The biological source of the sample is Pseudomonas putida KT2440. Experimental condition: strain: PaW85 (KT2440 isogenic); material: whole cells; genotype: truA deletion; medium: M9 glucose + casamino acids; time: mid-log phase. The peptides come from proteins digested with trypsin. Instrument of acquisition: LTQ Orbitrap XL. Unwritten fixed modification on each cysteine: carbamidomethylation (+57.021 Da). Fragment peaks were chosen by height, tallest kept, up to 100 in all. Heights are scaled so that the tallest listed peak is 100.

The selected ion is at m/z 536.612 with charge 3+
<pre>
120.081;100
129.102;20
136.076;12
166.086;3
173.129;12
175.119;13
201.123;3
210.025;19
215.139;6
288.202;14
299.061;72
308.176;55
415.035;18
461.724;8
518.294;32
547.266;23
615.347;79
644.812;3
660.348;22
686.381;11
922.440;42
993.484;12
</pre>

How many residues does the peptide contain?
13 amino acid residues.

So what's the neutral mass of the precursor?
In daltons, 1606.814, from (m/z − 1.00728) × 3.

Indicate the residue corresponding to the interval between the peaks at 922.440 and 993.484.
The spacing comes out at 71.044. That corresponds to alanine (A), residue mass 71.037.

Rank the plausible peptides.
FQRIDFDAPTELR (very high)

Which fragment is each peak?
120.081 [imm F], 175.119 [y1], 288.202 [y2], 308.176 [y5²⁺], 461.724 [b7²⁺], 518.294 [y4], 615.347 [y5], 660.348 [b5], 686.381 [y6], 922.440 [b7], 993.484 [b8]

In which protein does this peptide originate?
Cyclic diguanosine monophosphate-binding protein (PP_4642, Q88E26), residues 18 to 30.